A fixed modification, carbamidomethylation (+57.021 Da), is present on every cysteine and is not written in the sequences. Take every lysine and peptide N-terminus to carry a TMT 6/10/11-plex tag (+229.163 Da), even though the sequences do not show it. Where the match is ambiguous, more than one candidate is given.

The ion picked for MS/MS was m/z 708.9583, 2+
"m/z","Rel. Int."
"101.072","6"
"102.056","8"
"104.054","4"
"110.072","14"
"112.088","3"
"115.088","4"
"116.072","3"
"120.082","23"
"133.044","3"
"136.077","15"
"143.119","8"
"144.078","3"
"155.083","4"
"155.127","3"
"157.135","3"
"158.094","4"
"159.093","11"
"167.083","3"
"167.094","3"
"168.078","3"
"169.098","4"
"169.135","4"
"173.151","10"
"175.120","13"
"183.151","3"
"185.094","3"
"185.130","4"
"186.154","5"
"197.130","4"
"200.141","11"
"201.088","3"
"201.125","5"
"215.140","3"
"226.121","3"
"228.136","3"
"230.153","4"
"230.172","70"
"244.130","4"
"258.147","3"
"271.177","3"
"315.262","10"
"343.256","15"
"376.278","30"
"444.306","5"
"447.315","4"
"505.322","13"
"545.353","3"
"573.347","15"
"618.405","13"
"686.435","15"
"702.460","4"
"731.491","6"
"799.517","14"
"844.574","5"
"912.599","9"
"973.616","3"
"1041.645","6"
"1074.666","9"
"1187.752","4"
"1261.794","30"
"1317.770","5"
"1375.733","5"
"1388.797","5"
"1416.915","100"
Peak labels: 1416.915 p, 230.172 tag ion, 376.278 y1, 343.256 b1, 573.347 b3, 686.435 b4, 799.517 b5, 618.405 y3, 505.322 y2, 315.262 a1, 1074.666 y7, 912.599 b6, 102.056 imm. E, 731.491 y4, 1041.645 b7, 844.574 y5, 444.306 b2, 973.616 y6, 545.353 a3
Best hit: LTELLLEK [99%]
Modifications: only the fixed ones; Mass error: +1.1 ppm; From protein: GDP-mannose 4,6-dehydratase (gmd, Q0K7P5); Position in protein: 19-26; Observed mass: 1415.902 Da; Peptide ends: one end was not made by the enzyme; Order not fixed by the main ion series: none

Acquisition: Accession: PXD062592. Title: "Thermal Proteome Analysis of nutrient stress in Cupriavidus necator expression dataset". Taxonomy: Cupriavidus necator H16. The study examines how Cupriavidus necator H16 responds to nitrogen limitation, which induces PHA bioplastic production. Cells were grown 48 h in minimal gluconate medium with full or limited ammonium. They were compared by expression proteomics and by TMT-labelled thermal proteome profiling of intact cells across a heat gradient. Sample conditions: strain: H16; material: cells. Digestion protease: trypsin. The mass spectrometer used for acquisition was Q Exactive. Multiply charged fragments may be listed at their singly charged m/z, since the data were charge-deconvoluted.